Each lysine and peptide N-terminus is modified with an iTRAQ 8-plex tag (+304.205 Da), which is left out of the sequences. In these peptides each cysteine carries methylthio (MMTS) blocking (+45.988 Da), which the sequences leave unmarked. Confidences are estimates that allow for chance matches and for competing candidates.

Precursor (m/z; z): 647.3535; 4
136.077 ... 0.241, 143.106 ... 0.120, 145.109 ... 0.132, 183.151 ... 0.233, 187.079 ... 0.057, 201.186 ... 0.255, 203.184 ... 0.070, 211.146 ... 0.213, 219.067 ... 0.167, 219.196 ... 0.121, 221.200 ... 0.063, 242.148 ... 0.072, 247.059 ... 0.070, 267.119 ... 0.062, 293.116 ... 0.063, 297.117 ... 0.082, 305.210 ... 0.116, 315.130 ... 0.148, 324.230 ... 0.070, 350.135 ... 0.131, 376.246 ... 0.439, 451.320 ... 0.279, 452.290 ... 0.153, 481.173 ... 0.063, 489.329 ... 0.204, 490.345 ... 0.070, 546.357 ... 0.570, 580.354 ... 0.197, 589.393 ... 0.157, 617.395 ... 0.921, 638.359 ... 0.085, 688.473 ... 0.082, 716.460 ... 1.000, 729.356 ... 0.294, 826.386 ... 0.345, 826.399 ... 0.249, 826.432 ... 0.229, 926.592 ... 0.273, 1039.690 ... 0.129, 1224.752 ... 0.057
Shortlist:
1. AIGAVPLIQGEYMIPCEK (prob. 99%)
Modified residues: only the fixed ones; Calculated mass: 2585.3881 Da; Error: -1.2 ppm; Explained intensity: 68%; Cleavages seen: 12 of 17; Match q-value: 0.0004; Protein: Cathepsin D (CTSD, P07339); Protein positions: 314-331; Protein's organism: Homo sapiens; Measured neutral mass: 2585.385 Da
Marked peaks: 136.077 [imm. Y], 242.148 [internal IQ], 297.117 [internal QGE-H2O], 305.210 [tag ion], 315.130 [internal QGE], 350.135 [internal GEY], 376.246 [b1], 451.320 [y1], 481.173 [internal GEYM], 489.329 [b2], 546.357 [b3], 580.354 [y2], 589.393 [a4], 617.395 [b4], 716.460 [b5], 729.356 [y3], 826.399 [y4], 926.592 [b7], 1039.690 [b8], 1224.752 [b10]

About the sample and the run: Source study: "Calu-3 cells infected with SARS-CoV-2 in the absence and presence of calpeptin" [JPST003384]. Biological source: Homo sapiens. The sample: strain: Calu-3; material: cells. For digestion, trypsin was used. The experiment used TripleTOF 5600 as its mass spectrometer.